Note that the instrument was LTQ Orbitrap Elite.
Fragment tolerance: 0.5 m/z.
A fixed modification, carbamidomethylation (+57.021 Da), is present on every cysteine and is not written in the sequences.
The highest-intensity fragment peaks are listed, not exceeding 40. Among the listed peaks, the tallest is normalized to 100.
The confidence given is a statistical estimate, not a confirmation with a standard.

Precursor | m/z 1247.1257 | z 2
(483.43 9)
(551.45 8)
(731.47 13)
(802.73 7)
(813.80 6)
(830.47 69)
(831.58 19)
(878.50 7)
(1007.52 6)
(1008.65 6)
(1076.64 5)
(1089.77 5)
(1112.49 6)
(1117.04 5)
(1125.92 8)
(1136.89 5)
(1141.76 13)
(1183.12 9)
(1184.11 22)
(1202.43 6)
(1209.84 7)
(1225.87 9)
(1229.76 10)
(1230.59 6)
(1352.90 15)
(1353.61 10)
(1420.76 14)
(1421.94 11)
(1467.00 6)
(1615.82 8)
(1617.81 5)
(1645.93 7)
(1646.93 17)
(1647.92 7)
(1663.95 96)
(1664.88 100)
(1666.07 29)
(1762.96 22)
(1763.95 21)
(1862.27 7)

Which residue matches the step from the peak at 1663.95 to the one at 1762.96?
The gap equals 99.01 and corresponds to valine (V), which has a residue mass of 99.07.

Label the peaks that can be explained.
551.45 -> y4, 878.50 -> y7 +AKQ, 1007.52 -> y8 +E, 1352.90 -> y11 +SEE, 1663.95 -> y14 +PTL, 1762.96 -> y15 +V, 1862.27 -> y16 +V, 1183.12 -> y21(2+), 731.47 -> b7, 830.47 -> b8 +V, 1141.76 -> b11 +PTL, 1615.82 -> b15, 1125.92 -> b20(2+), 1645.93 -> y14-H2O, 1646.93 -> y14-NH3, 483.43 -> b5-H2O, 802.73 -> a8, 831.58 -> b8 isotope, 1647.92 -> y14-NH3 isotope, 1664.88 -> y14 isotope, 1763.95 -> y15 isotope

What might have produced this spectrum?
KGESVMVVPTLSEEEAKQCFPK
ID confidence: 0.99